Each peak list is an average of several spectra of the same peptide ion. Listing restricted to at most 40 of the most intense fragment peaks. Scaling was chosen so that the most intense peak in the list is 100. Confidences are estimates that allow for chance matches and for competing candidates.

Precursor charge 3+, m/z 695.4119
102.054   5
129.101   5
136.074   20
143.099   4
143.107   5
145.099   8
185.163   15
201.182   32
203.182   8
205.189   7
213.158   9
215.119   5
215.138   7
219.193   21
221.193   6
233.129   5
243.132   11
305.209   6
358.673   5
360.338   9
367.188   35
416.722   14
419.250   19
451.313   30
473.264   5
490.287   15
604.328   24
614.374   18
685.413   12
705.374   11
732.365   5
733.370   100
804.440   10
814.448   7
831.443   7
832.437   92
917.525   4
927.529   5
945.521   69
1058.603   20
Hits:
1. (+304.21)-NANEVLLVIEAYK(+304.21) - 0.99
Elemental formula: C81[13C]14H158N22[15N]2O27; Explained intensity: 74%; Bond coverage: 12 of 12; Order taken from the database: none
Peaks accounted for:
y1: 451.313
y2: 614.374
y3: 685.413
y4: 814.448
y5: 927.529
b1: 419.250
b2: 490.287
b3: 604.328
b4: 733.370
b5: 832.437
b6: 945.521
b7: 1058.603
b2-NH3: 473.264
a4: 705.374
a5: 804.440
a6: 917.525
int. VL-CO: 185.163
int. VL: 213.158
int. IE-CO: 215.138
int. IE: 243.132
immonium E: 102.054
immonium Y: 136.074
whole tag: 305.209

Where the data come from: The sample comes from Arabidopsis thaliana. Peptides were fragmented with HCD.